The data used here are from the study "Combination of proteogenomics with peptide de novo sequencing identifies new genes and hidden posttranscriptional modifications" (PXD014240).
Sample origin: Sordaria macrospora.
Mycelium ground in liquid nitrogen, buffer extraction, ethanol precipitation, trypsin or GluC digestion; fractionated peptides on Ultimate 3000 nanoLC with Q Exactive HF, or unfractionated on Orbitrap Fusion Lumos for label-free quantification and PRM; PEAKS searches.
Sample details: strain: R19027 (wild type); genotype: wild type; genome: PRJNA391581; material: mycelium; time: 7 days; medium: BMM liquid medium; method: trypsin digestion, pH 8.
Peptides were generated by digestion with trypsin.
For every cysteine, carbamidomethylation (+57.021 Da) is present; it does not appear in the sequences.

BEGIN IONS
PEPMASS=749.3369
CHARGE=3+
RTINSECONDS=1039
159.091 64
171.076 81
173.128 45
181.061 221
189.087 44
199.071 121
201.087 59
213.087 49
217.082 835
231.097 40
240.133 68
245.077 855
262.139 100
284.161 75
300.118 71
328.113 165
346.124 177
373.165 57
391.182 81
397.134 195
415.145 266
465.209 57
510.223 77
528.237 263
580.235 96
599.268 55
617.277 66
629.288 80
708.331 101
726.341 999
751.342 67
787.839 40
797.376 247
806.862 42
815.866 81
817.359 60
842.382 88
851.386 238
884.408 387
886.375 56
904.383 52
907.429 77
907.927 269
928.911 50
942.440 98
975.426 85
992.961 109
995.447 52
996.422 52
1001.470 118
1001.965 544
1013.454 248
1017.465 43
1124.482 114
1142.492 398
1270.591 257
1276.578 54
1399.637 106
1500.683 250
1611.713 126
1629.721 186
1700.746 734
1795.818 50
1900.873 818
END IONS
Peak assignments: y2 at 262.139, y3 at 391.182, y4 at 528.237, y5 at 629.288, y6 at 726.341, y7 at 797.376, y8 at 884.408, y9 at 1013.454, y10 at 1142.492, y11 at 1270.591, y12 at 1399.637, y13 at 1500.683, y14 at 1629.721, y15 at 1700.746, y16(2+) at 907.429, y17 at 1900.873, y18(2+) at 1001.470, b2 at 245.077, b3 at 346.124, b6 at 617.277, y4-H2O at 510.223, y6-H2O at 708.331, y9-H2O at 995.447, y9-NH3 at 996.422, y10-H2O at 1124.482, y14-H2O at 1611.713, y16-H2O at 1795.818, y18-NH3(2+) at 992.961, b3-H2O at 328.113, b4-H2O at 415.145, b6-H2O at 599.268, a2 at 217.082, int. TS-H2O at 171.076, int. TS at 189.087, int. AE at 201.087, int. ET-H2O at 213.087, int. ET at 231.097, int. PTHE at 465.209, int. PTHED at 580.235
Candidates:
#1 DETSLAETEKEESAPTHEDK 99%
Mods: none; Calculated monoisotopic mass: 2244.9870 Da; Precursor mass error: +0.8 ppm; Share of listed intensity explained: 76%; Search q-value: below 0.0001; From protein: AMP-activated protein kinase glycogen-binding domain-containing protein (SMACR_07073, A0A8S8ZLW7); Organism: Sordaria macrospora; Measured neutral mass: 2244.989 Da; Order not shown by the fragments: D1-E2, D19-K20